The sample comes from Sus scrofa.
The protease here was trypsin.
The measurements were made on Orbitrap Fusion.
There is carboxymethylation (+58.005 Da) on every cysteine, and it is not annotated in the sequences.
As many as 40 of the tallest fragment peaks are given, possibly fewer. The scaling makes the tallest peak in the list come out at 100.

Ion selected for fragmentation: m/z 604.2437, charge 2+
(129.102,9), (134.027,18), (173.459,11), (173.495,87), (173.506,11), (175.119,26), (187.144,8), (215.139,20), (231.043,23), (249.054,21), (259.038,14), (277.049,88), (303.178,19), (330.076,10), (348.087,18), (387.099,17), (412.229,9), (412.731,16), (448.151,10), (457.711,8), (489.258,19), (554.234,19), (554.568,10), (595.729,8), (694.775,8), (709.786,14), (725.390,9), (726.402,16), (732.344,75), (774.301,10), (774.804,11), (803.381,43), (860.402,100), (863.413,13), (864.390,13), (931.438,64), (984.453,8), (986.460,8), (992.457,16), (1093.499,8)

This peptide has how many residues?
Its length is 10 residues.

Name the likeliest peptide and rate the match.
CDAGAENWQR
Conf.: near certain

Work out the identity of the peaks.
a1 134.03
y1 175.12
a2 249.05
b2-H2O 259.04
b2 277.05
y2 303.18
b3-H2O 330.08
b3 348.09
b4-H2O 387.10
y8-NH3^2+ 457.71
y3 489.26
prec-NH3^2+ 595.73
y5 732.34
y6 803.38
y7 860.40
y8 931.44

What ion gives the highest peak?
Assignment for m/z 860.402: y7, i.e. the last 7 residues (GAENWQR), charge 1+.

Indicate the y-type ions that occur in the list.
y1, y2, y3, y5, y6, y7 and y8.

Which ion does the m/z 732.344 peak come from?
It is y5 at m/z 732.344: the last 5 residues (ENWQR), charge 1+.